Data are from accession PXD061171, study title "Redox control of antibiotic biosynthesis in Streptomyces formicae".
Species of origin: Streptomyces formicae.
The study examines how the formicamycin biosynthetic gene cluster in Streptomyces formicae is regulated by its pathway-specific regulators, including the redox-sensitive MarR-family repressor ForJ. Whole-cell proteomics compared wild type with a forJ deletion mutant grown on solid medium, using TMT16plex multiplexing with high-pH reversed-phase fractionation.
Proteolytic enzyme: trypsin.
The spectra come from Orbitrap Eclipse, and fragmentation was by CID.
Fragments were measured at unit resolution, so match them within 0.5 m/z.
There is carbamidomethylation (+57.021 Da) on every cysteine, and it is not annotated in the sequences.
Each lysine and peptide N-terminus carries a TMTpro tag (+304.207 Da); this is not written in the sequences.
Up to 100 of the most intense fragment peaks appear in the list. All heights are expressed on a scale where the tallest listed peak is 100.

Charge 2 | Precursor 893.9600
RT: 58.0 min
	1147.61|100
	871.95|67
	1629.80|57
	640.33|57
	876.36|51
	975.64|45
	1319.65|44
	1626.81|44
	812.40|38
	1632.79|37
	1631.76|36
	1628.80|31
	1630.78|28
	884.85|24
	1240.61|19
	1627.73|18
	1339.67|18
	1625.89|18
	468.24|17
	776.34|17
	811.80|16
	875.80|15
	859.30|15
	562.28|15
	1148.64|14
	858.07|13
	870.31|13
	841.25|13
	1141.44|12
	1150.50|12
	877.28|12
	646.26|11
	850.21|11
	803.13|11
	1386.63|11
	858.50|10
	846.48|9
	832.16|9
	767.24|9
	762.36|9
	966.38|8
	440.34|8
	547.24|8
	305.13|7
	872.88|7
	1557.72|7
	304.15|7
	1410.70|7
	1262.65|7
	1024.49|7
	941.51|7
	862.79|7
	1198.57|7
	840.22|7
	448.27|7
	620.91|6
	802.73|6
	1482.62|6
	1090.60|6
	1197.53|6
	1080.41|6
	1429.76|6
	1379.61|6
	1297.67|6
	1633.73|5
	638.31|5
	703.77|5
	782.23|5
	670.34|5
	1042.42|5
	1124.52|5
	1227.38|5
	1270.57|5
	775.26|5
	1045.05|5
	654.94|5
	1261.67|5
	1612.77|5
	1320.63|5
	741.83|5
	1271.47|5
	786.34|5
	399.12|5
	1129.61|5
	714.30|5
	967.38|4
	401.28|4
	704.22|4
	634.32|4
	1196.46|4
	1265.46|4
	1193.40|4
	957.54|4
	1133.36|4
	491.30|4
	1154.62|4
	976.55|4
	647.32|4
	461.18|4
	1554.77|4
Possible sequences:
1. YGDGDETVVVATTR, 99%
Molecular formula: C70[13C]7H124N18[15N]2O28 | Monoisotopic mass: 1785.9069 Da | Mass error: -0.8 ppm | Share of listed intensity explained: 37% | Precursor neutral mass: 1785.905 Da
Labelled peaks:
y4: 448.27
y5: 547.24
y6: 646.26
y8: 846.48
y9: 975.64
y10: 1090.60
y11: 1147.61
y12: 1262.65
y13: 1319.65
b1: 468.24
b3: 640.33
b5: 812.40
b6: 941.51
b7: 1042.42
b8: 1141.44
b9: 1240.61
b10: 1339.67
b11: 1410.70
b13: 1612.77
y9-H2O: 957.54
y11-H2O: 1129.61
b7-H2O: 1024.49
a1: 440.34
precursor-H2O²⁺: 884.85
y6 M+1: 647.32
y9 M+1: 976.55
y11 M+1: 1148.64
y13 M+1: 1320.63